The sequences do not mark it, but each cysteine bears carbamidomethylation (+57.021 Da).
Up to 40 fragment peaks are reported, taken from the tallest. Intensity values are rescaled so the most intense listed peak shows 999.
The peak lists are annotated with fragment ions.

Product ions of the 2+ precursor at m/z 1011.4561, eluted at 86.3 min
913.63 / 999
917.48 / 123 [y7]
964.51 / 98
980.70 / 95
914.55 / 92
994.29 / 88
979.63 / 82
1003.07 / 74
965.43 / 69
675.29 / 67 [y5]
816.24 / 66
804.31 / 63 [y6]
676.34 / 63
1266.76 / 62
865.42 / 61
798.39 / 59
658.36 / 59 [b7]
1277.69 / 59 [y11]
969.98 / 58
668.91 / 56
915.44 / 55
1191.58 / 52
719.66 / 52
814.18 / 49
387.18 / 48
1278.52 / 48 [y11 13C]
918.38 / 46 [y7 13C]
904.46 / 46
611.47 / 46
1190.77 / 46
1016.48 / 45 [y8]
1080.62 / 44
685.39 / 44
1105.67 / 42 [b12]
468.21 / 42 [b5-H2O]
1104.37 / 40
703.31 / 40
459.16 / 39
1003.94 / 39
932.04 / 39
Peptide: VGDTLGDSSSSVLEFM(ox)SM(ox)K 90%
Modifications: oxidation on M16 and oxidation on M18; Molecular formula: C83H136N20O34S2; Calculated mass: 2020.8969 Da; Precursor error: +0.4 ppm; Intensity explained: 18%; Source protein: Bromodomain-containing protein 9 (BRD9, Q9H8M2); Location: 475-493; Precursor neutral mass: 2020.898 Da

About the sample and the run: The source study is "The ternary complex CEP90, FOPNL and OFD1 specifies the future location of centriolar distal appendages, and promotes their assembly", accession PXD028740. Origin (species): Homo sapiens. Centrosome-nucleus complexes, streptavidin pull-down of biotinylated proteins, short SDS gel plug, trypsin in-gel digestion, ZipTip desalting; nano-LC C18, Orbitrap Fusion, HCD with ion trap MS/MS, label-free quantification. The sample: strain: HEK293 Flp-In T-REx; material: centrosome-nucleus complexes; extract: streptavidin pull-down (BioID). Digestion was done with trypsin. Setup: Orbitrap Fusion, CID. Fragment m/z values are accurate only to about 0.5.